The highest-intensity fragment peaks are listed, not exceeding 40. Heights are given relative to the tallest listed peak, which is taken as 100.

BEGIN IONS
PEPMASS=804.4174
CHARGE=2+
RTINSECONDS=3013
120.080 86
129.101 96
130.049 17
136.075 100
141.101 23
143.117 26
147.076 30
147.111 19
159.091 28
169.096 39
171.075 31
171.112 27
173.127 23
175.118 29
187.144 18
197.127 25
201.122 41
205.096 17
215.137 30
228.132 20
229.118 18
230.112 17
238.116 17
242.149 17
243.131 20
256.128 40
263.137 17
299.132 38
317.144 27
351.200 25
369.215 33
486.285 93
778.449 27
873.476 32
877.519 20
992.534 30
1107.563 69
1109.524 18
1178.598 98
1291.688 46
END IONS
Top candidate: STQLADDVYEVVLR (prob. 0.99)
Modifications: none | Elemental formula: C70H114N18O25 | Calculated monoisotopic mass: 1606.8203 Da | Precursor mass error: -0.0 ppm | Intensity explained: 36% | Stretches of unproven order: S1-Q3, Y9-L13
Fragment ions:
y1: 175.118
y6: 778.449
y7: 877.519
y8: 992.534
y9: 1107.563
y10: 1178.598
y11: 1291.688
b3: 317.144
b2-18: 171.075
b3-18: 299.132
immonium Y: 136.075

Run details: Proteins were cut into peptides with trypsin. Instrument and fragmentation method: Orbitrap Exploris 480, HCD.